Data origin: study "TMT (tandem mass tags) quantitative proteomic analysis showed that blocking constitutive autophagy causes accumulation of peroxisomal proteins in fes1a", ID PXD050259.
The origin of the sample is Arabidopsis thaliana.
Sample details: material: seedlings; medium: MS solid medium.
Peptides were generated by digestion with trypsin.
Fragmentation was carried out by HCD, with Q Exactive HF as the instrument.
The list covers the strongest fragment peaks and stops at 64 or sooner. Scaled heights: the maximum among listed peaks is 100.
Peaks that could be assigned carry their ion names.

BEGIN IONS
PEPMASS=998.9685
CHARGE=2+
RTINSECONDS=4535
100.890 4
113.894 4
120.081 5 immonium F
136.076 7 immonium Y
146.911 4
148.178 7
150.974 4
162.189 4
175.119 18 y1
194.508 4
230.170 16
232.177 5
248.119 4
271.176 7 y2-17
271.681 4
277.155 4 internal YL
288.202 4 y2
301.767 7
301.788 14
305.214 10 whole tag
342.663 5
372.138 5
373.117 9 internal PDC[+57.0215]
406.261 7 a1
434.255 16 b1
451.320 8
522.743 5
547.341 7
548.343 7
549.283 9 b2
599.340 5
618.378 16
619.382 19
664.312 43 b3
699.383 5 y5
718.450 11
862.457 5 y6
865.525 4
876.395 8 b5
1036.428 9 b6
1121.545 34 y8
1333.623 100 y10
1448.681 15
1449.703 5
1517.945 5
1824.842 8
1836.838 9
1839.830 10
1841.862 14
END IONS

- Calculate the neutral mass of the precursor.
  Multiplying (m/z − 1.00728) by 2 gives a neutral mass of 1995.922 Da.

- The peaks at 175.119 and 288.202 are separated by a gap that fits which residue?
  The interval measures 113.083 and matches leucine or isoleucine (L/I), residue mass 113.084.

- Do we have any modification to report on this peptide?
  Yes, it carries a TMTpro tag on the N-terminus and carbamidomethylation on C6.

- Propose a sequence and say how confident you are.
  {"[+304.2071]-EDDPDC[+57.0215]VYTFYLR": 0.99}

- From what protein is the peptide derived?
  PLAT domain-containing protein 1 (PLAT1, O65660), residues 24 to 36.